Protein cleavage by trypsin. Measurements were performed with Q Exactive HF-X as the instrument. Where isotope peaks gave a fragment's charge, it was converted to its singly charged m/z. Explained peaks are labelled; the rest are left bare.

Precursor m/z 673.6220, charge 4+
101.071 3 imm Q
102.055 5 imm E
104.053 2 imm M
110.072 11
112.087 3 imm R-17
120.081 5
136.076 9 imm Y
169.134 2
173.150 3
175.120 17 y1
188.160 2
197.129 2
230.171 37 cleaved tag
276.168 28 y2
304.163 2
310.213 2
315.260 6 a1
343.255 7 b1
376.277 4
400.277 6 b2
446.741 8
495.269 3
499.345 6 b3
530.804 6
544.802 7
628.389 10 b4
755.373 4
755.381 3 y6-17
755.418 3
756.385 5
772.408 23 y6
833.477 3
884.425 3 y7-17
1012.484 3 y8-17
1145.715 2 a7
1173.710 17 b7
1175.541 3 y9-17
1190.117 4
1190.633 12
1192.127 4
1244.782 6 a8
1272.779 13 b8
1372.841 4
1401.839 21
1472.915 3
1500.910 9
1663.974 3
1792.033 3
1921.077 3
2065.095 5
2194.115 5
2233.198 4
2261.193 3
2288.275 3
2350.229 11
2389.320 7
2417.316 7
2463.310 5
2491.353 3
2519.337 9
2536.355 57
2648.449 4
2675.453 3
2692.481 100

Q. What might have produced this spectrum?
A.
1) [+229.1629]-LGVEMGK[+229.1629]VQVYQEPNRETR, firm, 99%

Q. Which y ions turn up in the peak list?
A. y1, y2 and y6.

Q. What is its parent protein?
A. Phosphoribosyl pyrophosphate synthase-associated protein 2 (PRPSAP2, O60256), residues 42 to 60.

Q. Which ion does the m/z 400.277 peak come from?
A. The ion observed at m/z 400.277 is b2. It represents the first 2 residues (LG), charge 1+.